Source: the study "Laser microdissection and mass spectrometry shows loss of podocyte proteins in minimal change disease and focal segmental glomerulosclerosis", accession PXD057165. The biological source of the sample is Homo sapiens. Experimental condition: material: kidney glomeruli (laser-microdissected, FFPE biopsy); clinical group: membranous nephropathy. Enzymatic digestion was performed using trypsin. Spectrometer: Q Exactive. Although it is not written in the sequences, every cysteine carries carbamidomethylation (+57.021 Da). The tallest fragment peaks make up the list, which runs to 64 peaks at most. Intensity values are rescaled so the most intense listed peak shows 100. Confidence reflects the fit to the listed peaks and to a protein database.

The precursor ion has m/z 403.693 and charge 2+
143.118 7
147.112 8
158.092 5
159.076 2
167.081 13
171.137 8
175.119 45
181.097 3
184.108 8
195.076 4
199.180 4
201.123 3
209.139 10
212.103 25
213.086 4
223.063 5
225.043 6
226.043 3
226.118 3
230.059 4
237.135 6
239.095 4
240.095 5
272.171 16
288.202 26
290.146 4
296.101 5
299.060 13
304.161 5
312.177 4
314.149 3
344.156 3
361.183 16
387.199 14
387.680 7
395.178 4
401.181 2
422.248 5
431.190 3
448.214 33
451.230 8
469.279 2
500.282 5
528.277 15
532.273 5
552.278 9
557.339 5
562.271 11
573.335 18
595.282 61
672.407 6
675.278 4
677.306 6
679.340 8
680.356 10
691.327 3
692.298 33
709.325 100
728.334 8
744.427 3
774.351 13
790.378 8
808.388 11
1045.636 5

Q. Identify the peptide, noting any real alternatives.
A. PNFSGER, 99%

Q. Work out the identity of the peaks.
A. y1-NH3 = 158.092 | y1 = 175.119 | a2 = 184.108 | b2-NH3 = 195.076 | b2 = 212.103 | y2 = 304.161 | y3-NH3 = 344.156 | y3 = 361.183 | p-NH3^2 = 395.178 | y4-NH3 = 431.190 | y4 = 448.214 | y5 = 595.282 | y6-NH3 = 692.298 | y6 = 709.325

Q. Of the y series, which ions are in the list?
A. y1, y2, y3, y4, y5 and y6.

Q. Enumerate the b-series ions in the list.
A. b2.

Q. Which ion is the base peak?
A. The peak at m/z 709.325 belongs to y6, i.e. the last 6 residues (NFSGER), charge 1+.

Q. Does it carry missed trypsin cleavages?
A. No missed sites.